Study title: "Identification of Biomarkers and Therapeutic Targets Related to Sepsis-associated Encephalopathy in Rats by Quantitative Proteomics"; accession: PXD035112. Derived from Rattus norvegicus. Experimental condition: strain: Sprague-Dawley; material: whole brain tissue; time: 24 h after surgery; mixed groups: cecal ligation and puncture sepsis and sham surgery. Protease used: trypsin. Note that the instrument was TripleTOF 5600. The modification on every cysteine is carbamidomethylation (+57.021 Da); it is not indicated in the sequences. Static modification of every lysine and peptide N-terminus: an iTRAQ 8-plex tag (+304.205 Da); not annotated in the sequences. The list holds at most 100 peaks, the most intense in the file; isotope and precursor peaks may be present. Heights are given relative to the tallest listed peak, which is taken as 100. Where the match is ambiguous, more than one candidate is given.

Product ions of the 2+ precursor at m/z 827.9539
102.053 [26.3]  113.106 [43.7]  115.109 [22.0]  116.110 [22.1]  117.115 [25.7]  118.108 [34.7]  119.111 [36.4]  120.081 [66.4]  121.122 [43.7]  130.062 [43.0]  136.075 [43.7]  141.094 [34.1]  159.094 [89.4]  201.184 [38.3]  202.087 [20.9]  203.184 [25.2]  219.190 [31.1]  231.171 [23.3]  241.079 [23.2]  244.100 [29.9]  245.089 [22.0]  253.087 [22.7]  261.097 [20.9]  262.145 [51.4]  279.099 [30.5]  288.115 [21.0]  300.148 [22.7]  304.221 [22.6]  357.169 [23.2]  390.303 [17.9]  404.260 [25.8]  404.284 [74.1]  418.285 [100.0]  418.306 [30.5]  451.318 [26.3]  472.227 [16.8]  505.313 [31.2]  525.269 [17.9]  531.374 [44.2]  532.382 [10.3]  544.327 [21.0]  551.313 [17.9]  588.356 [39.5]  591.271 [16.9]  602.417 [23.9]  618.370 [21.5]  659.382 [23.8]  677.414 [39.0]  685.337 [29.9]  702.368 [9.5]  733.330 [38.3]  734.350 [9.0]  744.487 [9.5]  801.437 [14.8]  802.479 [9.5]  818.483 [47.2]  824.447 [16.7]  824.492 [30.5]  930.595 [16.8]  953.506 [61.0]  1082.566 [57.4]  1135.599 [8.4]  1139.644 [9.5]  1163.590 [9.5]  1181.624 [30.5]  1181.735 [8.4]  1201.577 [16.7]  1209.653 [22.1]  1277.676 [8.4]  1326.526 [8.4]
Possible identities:
1. VTTAFEEVWGVI - high
PTMs: only the fixed ones | Formula: C71[13C]7H119N16[15N]O22 | Calculated monoisotopic mass: 1653.8921 Da | Cleavages seen: 7 of 11 | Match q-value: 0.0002
What each peak is: 231.171 -> y2; 702.368 -> y6; 404.284 -> b1; 677.414 -> b4; 824.492 -> b5; 953.506 -> b6; 1082.566 -> b7; 1181.624 -> b8; 588.356 -> b3-H2O; 159.094 -> W immonium; 113.106 -> reporter; 115.109 -> reporter; 116.110 -> reporter; 117.115 -> reporter; 118.108 -> reporter; 119.111 -> reporter; 121.122 -> reporter